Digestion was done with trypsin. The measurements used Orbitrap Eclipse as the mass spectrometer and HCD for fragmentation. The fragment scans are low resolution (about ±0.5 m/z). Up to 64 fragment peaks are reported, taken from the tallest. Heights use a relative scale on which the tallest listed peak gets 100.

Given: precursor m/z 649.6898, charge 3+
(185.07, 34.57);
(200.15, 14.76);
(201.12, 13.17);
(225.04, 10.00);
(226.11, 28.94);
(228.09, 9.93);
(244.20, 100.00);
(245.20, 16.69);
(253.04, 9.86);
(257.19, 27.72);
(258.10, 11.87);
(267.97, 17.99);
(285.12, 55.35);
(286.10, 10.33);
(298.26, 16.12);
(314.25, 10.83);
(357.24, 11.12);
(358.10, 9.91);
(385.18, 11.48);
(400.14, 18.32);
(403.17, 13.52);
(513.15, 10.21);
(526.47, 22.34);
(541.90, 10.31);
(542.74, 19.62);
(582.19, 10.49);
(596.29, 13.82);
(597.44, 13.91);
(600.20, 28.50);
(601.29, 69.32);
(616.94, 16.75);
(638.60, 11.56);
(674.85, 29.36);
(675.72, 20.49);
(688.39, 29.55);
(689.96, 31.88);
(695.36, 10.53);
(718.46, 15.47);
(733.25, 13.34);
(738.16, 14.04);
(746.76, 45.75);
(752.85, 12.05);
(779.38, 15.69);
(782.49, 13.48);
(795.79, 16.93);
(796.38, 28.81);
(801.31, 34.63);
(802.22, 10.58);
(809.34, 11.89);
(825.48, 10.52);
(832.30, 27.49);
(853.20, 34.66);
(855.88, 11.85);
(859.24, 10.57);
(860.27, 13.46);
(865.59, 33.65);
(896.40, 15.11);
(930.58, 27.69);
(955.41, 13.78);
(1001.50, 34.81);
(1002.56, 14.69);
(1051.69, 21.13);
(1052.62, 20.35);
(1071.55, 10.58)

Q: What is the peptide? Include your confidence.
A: FHDISPQAPTHFLVIPK (99%)

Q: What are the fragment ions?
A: {"226.11": "y2-H2O", "244.20": "y2", "257.19": "a2 or b4++", "285.12": "b2", "357.24": "y3", "400.14": "b3", "513.15": "b4", "526.47": "y9++", "582.19": "b5-H2O", "600.20": "b5", "601.29": "b16+++", "674.85": "y12++", "689.96": "b12++", "746.76": "b13++", "795.79": "b14++", "825.48": "b7", "832.30": "y15++", "896.40": "b8", "1051.69": "y9"}

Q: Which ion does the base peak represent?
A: The peak at m/z 244.20 is the ion y2, which here means the last 2 residues (PK), charge 1+.

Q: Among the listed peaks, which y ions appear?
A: y2, y3, y9, y12 and y15.